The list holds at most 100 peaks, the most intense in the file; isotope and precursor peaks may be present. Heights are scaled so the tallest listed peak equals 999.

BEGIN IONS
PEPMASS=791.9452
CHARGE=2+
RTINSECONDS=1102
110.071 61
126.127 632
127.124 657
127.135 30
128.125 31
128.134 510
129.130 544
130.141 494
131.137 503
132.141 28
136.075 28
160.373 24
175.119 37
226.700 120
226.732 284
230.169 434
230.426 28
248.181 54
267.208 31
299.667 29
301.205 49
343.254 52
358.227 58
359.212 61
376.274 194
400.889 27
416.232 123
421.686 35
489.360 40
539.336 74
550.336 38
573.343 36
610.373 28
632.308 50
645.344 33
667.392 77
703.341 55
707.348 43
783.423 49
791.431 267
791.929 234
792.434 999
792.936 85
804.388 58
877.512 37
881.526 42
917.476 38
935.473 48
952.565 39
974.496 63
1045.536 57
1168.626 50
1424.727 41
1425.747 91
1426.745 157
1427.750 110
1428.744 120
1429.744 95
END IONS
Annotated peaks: 376.274 -> y1, 539.336 -> y2, 610.373 -> y3, 667.392 -> y4, 881.526 -> y6, 952.565 -> y7, 1168.626 -> y9, 301.205 -> b1, 783.423 -> precursor-NH3^2, 136.075 -> imm Y, 230.169 -> intact tag, 126.127 -> reporter ion, 127.124 -> reporter ion, 127.135 -> reporter ion, 128.125 -> reporter ion, 128.134 -> reporter ion, 129.130 -> reporter ion, 130.141 -> reporter ion, 131.137 -> reporter ion, 132.141 -> reporter ion 13C
Possible identities:
1. (+229.16)-ANSEATLGAYK(+229.16) - 0.99
PTMs: a TMT 6/10/11-plex tag on the N-terminus and a TMT 6/10/11-plex tag on K11 | Calculated mass: 1581.8768 Da | Error: -0.6 ppm | Explained intensity: 54% | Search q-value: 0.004 | Protein match: Fructose-bisphosphate aldolase 6, cytosolic (FBA6, Q9SJQ9) | Position in protein: 328-338 | Taxon: Arabidopsis thaliana | Precursor neutral mass: 1581.876 Da

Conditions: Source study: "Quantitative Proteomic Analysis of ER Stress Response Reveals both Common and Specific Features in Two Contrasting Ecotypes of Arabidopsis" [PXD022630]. Taxonomy: Arabidopsis thaliana. Sample conditions: material: whole seedlings. The peptides come from proteins digested with trypsin. Instrument and fragmentation method: Q Exactive, HCD.